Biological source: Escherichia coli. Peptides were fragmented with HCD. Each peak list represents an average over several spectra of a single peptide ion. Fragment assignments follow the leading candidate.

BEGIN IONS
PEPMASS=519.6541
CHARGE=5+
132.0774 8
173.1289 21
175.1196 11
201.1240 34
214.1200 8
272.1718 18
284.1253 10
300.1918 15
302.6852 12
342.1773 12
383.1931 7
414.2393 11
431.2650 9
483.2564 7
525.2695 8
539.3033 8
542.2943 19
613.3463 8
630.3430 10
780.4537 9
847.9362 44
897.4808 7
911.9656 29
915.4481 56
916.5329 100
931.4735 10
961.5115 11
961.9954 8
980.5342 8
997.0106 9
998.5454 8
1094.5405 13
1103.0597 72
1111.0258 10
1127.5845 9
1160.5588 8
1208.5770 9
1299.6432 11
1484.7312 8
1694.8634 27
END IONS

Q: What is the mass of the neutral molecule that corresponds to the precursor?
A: 2593.234 Da, found by subtracting 1.00728 from the m/z and multiplying the difference by 5.

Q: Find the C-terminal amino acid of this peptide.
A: Residue: arginine (R).

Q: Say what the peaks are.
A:
1103.0597  y21^2
847.9362  y15^2
911.9656  y17^2
1694.8634  y15
1094.5405  y21-17^2
175.1196  y1
961.5115  y18^2
1299.6432  y11
284.1253  int(PDA)
1127.5845  y9
997.0106  y19^2
780.4537  y6
1160.5588  b12-64
1484.7312  y13
980.5342  y8
539.3033  y4
383.1931  int(PDAV)

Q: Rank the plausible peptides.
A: M[Oxidation]NQPDAVGAPINAGDFAEQINHIR
Confidence: confident